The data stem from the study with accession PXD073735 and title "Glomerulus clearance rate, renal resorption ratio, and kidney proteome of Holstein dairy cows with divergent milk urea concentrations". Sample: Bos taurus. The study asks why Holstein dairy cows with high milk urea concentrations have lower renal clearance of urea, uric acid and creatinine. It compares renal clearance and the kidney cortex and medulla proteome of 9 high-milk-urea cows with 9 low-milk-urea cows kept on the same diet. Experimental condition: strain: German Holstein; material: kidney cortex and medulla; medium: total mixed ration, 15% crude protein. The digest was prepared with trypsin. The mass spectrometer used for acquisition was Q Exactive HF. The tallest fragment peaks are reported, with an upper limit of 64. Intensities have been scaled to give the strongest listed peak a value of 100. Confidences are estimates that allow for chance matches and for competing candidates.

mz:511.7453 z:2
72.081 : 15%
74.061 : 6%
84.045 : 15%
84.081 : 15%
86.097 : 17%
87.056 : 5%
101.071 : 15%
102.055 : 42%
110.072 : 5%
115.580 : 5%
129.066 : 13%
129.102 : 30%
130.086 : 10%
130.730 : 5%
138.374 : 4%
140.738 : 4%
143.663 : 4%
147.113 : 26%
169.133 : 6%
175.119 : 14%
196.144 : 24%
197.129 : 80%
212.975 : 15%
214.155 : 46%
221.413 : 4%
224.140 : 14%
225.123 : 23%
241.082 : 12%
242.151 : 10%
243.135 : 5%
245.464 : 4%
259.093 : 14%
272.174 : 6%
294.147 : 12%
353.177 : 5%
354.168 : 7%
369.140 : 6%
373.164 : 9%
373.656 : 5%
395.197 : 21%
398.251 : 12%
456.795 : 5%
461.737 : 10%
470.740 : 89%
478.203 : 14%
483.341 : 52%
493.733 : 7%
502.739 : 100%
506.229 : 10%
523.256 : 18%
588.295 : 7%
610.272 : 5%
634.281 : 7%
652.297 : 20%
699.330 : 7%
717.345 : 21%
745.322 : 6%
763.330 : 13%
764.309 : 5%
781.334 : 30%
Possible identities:
* QIEEQTM[Oxidation]K	very strong
Mods: oxidation on M7; Molecular formula: C41H71N11O17S; Monoisotopic mass: 1021.4750 Da; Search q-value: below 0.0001; Protein match: Radixin (RDX, Q32LP2); Protein positions: 353-360; Species: Bos taurus; Order not shown by the fragments: Q1-I2
Identified fragments:
- 147.113: y1+
- 294.147: y2+
- 395.197: y3+
- 523.256: y4+
- 652.297: y5+
- 781.334: y6+
- 242.151: b2+
- 129.102: y1-H2O+
- 130.086: y1-NH3+
- 506.229: y4-NH3+
- 634.281: y5-H2O+
- 717.345: y6-CH4SO+
- 763.330: y6-H2O+
- 764.309: y6-NH3+
- 224.140: b2-H2O+
- 225.123: b2-NH3+
- 354.168: b3-NH3+
- 101.071: a1+
- 214.155: a2+
- 502.739: prec-H2O++
- 241.082: internal EE-H2O
- 243.135: internal IE
- 259.093: internal EE
- 74.061: imm T
- 84.045: imm E-H2O
- 84.081: imm K-NH3
- 86.097: imm L/I
- 102.055: imm E